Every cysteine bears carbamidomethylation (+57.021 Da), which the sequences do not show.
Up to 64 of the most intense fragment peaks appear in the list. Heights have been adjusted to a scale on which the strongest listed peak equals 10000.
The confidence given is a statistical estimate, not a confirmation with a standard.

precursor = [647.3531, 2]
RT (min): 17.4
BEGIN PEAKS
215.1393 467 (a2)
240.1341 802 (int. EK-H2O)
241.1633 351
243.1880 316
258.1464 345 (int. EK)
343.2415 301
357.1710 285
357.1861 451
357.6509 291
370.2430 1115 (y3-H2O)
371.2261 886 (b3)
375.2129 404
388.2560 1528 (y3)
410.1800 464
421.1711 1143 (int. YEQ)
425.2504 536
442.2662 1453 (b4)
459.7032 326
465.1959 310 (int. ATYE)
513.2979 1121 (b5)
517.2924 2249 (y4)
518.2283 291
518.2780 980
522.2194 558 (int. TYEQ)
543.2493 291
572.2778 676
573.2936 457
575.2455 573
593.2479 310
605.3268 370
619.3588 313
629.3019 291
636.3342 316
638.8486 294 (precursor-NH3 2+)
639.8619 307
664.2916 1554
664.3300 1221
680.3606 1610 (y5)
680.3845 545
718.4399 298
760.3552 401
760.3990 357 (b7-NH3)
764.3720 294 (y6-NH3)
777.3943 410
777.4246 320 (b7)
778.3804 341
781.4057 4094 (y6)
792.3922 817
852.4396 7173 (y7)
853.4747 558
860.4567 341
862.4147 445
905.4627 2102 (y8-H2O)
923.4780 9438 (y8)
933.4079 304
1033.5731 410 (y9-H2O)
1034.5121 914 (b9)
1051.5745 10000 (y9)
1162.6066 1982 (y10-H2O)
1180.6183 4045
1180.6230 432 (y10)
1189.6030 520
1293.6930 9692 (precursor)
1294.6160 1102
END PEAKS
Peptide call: LEKAATYEQIK
Est. probability: 99%
Theoretical neutral mass: 1292.6976 Da
Precursor mass error: -4.6 ppm
Matched intensity: 74%
Cleavages seen: 9 of 10
From protein: Glyceraldehyde-3-phosphate dehydrogenase A (gapA, P0A9B4)
Protein positions: 247-257
Protein's organism: Escherichia coli

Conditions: Species in the dataset: Saccharomyces cerevisiae and Escherichia coli str. K-12 substr. W3110. Sample details: extract: newly synthesised protein eluate (amino acid-blocked streptavidin beads). Digestion protease: trypsin. The measurements were made on Bruker Daltonics timsTOF series.